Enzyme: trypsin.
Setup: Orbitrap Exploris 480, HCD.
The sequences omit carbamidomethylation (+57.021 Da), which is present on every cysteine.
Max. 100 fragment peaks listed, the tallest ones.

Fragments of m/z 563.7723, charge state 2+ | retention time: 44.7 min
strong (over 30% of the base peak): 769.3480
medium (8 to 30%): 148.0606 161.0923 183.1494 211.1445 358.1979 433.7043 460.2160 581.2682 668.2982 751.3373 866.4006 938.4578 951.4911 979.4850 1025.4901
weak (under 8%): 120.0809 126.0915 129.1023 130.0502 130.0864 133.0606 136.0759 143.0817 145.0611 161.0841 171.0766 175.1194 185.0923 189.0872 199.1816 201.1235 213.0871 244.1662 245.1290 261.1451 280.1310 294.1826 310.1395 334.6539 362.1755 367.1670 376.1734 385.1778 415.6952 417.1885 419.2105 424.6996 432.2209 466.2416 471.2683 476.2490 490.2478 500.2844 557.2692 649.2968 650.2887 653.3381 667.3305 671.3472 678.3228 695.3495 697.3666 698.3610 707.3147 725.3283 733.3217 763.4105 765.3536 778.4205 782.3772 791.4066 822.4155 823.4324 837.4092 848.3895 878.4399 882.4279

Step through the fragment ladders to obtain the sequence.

The precursor appears at m/z 563.7723 with charge 2+; its neutral mass is 1125.530 Da.

Here is the y series, read from the C-terminus and starting from water plus a proton (19.018):
y1 148.0606: +129.0428 = E
y2 261.1451: +113.0845 = L/I
y3 358.1979: +97.0528 = P
y? 667.3305: +309.1326 = an unread stretch
y? 823.4324: +156.1019 = R
y? 938.4578: +115.0254 = D
y? 1025.4901: +87.0323 = S
The gap from the last y ion to the whole peptide (MH+) is 101.05, which corresponds to T

b series read N-terminus first; origin at a proton (1.007):
b2 189.0872: +188.0799 = tentatively G + M, or S + T, order unknown
b4 460.2160: +271.1288 = tentatively D + R, order unknown
b5 557.2692: +97.0532 = P
b7 769.3480: +212.0788 = tentatively D + P, order unknown
b8 866.4006: +97.0526 = P
b9 979.4850: +113.0844 = L/I
MH+ less water exceeds the last b ion by 129.04, corresponding to E

So far the sequence reads TSDRP(212.0788 Da)PLE, with masses in place of the unread parts. Read L as L or I.

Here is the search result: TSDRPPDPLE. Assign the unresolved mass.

Gap 212.0788 -> PD (212.080)
Calculated mass 1125.530 Da; observed 1125.530 Da.

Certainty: 99%
Ions assigned: 130.0502 (y1-18), 148.0606 (y1), 161.0923 (a2), 171.0766 (b2-18), 183.1494 (int PL-28), 185.0923 (int PD-28), 189.0872 (b2), 211.1445 (int PL), 213.0871 (int PD), 261.1451 (y2), 310.1395 (int PPD), 358.1979 (y3), 376.1734 (b7-18^2), 385.1778 (b7^2), 424.6996 (b8-18^2), 432.2209 (a4), 433.7043 (b8^2), 460.2160 (b4), 466.2416 (int DRPP), 490.2478 (b9^2), 557.2692 (b5), 667.3305 (y6), 751.3373 (b7-18), 769.3480 (b7), 823.4324 (y7), 848.3895 (b8-18), 866.4006 (b8), 938.4578 (y8), 951.4911 (a9), 979.4850 (b9), 1025.4901 (y9)